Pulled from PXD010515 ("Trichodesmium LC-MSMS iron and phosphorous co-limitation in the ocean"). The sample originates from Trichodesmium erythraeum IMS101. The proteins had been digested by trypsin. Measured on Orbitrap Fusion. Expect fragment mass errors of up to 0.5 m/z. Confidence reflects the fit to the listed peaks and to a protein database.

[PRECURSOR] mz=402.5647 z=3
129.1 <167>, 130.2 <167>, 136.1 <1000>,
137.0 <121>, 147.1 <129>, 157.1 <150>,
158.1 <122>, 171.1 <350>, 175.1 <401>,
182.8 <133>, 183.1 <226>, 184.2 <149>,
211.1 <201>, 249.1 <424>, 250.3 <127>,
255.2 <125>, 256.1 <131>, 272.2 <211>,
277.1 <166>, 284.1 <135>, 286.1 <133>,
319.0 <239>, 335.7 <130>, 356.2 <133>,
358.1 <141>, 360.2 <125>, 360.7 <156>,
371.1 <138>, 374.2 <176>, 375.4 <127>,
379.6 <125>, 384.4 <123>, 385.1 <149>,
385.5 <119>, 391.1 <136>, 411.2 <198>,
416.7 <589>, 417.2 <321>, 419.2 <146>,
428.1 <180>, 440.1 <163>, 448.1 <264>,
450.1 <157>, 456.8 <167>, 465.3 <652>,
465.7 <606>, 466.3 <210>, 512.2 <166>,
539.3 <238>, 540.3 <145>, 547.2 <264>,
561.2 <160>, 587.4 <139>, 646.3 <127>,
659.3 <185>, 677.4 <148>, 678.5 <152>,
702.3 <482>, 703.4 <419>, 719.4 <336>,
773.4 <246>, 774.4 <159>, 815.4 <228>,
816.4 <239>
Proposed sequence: IYPLYQRPR - 0.99
Calculated monoisotopic mass: 1204.6717 Da | Matched intensity: 33% | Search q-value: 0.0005 | Protein match: O-antigen polymerase (Tery_3696, Q10YB8) | Location: 350-358
Assigned peaks: imm. Y 136.1, y1-H2O 157.1, y1 175.1, a2 249.1, y2-NH3 255.2, y2 272.2, b2 277.1, b3-H2O 356.2, y5++ 360.2, b3 374.2, y6++ 416.7, y3 428.1, y7++ 465.3, y5 719.4